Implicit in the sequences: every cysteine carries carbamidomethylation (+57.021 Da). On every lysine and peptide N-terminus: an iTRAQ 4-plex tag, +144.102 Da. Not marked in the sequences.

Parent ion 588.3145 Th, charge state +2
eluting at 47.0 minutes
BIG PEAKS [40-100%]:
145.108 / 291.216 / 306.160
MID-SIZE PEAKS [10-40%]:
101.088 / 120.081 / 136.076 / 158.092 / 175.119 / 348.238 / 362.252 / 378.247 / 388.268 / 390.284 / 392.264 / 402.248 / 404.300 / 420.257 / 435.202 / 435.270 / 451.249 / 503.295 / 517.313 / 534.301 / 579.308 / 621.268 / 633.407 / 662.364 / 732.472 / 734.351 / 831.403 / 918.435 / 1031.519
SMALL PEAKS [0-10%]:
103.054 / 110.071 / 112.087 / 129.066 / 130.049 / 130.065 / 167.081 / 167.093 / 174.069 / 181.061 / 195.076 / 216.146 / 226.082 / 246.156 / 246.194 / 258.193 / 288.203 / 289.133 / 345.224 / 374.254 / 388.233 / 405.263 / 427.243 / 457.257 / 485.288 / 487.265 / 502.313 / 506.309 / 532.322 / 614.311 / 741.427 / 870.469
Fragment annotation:
- whole tag, 145.108
- y2, 306.160
- y7, 831.403
- y1, 175.119
- y8, 918.435
- y5, 621.268
- p-H2O++, 579.308
- y1-NH3, 158.092
- y3, 435.202
- y6, 734.351
- y2-NH3, 289.133
- b7, 870.469
- b6, 741.427
- b2, 345.224
- Imm-R-NH3, 112.087
- b1, 258.193
Putative peptide: LSPLGEEMR
Confidence: high, 99%
Monoisotopic mass: 1174.6138 Da | Error: +0.6 ppm | Intensity explained: 29% | Bond coverage: 7 of 8 | Protein's organism: Homo sapiens | Neutral mass: 1174.614 Da | Residues whose order the peaks leave open: G5-E6

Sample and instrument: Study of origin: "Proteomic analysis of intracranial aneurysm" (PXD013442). Derived from Homo sapiens. Recorded for this sample: material: brain vessel tissue; groups in itraq mix: control and three intracranial aneurysm subgroups (pooled). Enzymatic digestion was performed using trypsin. MS instrument: LTQ Orbitrap | fragmentation: HCD.